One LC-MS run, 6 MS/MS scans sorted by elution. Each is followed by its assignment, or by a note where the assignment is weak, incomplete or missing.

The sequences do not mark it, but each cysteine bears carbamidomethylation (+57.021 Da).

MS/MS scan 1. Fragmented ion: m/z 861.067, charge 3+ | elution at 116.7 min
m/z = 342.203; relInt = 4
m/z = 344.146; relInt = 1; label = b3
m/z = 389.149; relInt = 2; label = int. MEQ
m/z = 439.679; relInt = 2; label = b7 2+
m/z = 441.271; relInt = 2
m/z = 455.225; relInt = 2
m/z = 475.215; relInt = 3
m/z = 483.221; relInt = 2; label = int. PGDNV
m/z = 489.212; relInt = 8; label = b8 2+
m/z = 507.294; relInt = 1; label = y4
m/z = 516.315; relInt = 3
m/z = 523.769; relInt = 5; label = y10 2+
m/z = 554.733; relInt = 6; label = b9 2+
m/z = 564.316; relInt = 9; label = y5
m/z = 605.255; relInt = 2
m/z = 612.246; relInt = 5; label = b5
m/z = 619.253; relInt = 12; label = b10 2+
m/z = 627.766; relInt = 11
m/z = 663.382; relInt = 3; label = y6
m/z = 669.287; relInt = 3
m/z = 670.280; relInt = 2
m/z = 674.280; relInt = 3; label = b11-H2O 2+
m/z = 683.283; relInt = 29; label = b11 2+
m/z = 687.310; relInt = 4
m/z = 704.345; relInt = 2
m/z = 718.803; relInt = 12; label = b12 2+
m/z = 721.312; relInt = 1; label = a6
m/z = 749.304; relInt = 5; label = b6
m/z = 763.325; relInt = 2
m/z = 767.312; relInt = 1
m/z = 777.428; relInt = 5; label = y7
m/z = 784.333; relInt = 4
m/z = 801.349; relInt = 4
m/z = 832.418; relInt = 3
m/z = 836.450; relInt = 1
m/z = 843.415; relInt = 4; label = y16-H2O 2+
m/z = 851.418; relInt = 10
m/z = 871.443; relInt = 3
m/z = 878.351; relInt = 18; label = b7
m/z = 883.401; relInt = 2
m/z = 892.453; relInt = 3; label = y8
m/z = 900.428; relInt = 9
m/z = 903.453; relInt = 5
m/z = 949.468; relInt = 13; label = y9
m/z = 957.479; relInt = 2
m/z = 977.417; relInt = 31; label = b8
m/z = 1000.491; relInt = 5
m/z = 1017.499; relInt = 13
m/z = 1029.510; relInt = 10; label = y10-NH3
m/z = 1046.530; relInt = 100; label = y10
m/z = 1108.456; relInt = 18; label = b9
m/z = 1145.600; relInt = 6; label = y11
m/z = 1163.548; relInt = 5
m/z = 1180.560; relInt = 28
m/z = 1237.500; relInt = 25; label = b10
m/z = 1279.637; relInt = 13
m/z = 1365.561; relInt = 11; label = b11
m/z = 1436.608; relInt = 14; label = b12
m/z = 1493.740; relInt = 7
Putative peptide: [+27.9949]-SVEMHHEVMEQAVPGDNVGFNVK 0.85

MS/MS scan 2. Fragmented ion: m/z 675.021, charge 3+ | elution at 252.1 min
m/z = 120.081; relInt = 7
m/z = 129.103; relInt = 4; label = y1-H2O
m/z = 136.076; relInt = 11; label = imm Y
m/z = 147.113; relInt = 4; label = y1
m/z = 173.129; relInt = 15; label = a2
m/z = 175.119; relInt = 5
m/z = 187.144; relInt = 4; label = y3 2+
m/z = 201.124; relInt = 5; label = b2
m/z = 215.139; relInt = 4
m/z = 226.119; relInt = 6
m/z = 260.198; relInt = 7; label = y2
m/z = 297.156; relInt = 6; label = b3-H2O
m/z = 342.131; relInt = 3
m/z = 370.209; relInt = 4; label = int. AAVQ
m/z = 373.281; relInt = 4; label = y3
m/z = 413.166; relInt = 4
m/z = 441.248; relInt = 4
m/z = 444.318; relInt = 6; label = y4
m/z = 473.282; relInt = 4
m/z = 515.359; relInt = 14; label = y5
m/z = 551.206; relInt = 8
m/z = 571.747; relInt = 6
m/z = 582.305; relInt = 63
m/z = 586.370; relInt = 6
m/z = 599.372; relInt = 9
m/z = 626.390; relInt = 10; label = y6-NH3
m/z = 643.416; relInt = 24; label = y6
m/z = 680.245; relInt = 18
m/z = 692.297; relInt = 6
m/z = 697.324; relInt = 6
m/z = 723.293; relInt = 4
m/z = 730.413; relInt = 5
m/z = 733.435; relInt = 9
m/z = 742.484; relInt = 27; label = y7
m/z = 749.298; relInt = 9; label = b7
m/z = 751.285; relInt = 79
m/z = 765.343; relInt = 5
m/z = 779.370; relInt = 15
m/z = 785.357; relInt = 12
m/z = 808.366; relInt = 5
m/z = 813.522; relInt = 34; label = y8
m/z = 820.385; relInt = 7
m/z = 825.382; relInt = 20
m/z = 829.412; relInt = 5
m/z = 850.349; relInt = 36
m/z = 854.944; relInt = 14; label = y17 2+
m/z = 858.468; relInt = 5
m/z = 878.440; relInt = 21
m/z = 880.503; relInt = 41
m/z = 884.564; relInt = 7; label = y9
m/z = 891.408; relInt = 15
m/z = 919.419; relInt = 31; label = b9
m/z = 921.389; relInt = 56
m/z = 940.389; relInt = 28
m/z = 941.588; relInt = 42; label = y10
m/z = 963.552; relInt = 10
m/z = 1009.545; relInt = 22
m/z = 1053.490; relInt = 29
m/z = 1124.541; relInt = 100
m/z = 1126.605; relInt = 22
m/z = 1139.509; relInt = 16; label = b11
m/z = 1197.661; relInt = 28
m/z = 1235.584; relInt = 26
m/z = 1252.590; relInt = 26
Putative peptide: SINPDEAVAYGAAVQAAILK and a sodium ion in place of a proton (+21.982 Da), position not fixed by the fragments 0.90

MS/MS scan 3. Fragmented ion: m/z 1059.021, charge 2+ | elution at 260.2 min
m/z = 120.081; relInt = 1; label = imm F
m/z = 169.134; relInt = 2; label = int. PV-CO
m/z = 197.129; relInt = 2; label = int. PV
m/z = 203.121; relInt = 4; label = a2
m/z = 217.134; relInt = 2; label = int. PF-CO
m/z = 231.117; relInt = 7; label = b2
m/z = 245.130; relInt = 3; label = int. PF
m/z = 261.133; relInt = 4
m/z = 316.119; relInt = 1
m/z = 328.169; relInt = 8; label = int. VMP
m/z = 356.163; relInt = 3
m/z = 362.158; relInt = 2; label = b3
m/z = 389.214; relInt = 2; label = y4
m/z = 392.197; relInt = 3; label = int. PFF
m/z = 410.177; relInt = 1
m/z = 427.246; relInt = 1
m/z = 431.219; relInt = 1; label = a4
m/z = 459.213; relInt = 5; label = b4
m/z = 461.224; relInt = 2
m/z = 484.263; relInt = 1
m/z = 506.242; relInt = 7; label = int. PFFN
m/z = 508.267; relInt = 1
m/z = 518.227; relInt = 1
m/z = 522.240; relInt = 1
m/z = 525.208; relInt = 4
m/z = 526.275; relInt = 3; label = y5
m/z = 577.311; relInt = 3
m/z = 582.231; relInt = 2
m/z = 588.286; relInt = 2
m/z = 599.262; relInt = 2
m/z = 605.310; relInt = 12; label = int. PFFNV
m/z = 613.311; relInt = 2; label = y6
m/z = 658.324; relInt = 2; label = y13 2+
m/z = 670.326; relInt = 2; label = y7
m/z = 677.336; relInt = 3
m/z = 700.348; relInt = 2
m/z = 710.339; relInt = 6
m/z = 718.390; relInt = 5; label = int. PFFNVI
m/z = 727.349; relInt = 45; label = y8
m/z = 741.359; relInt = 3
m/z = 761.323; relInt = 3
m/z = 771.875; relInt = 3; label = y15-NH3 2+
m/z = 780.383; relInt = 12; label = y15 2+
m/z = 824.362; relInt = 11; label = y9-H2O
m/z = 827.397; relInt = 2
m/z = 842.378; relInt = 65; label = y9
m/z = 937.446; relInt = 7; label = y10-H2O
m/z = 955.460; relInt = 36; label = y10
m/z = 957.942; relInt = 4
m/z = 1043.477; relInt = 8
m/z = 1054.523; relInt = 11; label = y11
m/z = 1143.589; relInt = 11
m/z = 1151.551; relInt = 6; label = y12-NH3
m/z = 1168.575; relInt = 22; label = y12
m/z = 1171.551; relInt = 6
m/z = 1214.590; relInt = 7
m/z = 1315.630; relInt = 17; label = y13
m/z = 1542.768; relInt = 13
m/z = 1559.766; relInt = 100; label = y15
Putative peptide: MVMPVPFFNVIN[+0.9840]GGSHAGNK 0.99

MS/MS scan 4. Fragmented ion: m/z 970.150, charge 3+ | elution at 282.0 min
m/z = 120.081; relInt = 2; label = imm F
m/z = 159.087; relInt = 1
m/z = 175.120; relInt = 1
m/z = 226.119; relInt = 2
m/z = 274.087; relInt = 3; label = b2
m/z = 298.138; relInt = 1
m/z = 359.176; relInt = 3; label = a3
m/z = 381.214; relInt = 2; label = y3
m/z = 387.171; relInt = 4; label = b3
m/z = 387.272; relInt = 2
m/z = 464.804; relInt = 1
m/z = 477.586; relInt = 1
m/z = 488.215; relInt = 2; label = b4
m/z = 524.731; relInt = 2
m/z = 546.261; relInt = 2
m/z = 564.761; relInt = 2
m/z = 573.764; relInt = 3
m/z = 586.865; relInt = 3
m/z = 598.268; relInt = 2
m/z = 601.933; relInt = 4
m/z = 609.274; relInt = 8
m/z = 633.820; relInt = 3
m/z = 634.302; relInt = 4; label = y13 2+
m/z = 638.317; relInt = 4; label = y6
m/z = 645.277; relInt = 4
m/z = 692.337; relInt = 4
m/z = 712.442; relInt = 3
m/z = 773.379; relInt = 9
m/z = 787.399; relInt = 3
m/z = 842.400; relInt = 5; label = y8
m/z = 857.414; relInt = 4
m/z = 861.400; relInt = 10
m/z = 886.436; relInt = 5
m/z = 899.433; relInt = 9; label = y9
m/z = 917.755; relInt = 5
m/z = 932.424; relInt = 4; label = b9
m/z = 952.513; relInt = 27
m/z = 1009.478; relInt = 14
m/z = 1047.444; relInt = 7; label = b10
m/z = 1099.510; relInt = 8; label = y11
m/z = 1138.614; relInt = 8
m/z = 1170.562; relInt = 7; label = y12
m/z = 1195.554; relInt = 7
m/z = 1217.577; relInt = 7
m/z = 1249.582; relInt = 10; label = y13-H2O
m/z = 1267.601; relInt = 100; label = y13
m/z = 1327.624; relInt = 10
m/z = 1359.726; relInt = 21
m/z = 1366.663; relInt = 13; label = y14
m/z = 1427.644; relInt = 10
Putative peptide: [+27.9949]-NMITGTSQADVALLVVPAEAGGFEGAFSK 0.40

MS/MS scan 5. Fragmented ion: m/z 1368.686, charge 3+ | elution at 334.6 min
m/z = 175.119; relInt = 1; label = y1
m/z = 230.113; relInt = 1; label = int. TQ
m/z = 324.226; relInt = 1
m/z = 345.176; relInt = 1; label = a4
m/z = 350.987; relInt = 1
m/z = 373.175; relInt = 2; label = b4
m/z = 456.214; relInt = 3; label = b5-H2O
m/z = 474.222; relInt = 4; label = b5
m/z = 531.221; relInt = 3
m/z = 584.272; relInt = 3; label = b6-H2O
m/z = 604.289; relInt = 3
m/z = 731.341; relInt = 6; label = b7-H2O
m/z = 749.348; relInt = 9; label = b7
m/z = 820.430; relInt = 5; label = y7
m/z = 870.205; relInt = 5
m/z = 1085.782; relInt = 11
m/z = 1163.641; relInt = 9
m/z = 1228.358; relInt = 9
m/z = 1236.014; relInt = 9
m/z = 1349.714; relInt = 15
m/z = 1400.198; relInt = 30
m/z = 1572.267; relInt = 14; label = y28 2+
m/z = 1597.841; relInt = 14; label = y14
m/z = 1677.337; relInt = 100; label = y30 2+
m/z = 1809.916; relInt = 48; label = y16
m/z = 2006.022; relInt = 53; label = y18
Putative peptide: N[+0.9840]GSITQFPILTMPNDDITHPVPDLTGYITEGQVFVDR via the M+2 peak 0.90

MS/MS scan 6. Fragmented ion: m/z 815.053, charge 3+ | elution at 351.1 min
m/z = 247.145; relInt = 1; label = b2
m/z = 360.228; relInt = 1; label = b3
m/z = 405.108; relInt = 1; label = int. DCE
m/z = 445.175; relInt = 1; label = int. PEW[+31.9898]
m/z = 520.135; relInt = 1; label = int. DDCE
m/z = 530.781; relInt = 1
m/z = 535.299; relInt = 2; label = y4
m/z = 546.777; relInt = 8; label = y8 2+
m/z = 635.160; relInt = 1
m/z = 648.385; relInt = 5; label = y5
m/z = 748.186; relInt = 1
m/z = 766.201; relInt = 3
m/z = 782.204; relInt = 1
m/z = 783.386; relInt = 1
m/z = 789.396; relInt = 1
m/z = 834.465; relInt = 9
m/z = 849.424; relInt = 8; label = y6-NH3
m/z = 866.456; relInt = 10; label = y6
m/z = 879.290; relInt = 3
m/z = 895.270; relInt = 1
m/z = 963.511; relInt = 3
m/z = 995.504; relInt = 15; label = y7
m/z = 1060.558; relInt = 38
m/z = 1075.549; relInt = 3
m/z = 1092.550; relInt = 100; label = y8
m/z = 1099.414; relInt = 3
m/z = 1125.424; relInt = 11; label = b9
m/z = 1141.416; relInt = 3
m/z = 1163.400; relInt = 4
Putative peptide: VFIMDDCEDLIPEW[+31.9898]LNFVR 0.40

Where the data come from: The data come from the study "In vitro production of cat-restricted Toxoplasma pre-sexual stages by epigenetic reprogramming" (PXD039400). Organisms in this study: Homo sapiens and Toxoplasma gondii RH. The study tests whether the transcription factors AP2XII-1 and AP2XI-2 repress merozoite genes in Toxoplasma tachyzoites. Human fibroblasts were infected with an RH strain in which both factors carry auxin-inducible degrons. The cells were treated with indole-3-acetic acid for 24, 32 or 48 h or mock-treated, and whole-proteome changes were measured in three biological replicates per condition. Sample conditions: strain: RH AP2XII-1 mAID / AP2XI-2 mAID; material: infected human foreskin fibroblast cells; genotype: AP2XII-1 and AP2XI-2 conditional double knockdown (auxin-inducible degron); treatment: indole-3-acetic acid (AP2 depletion); time: 48 h; medium: DMEM with 10% fetal bovine serum. The proteins underwent trypsin digestion. These spectra were measured on Q Exactive HF.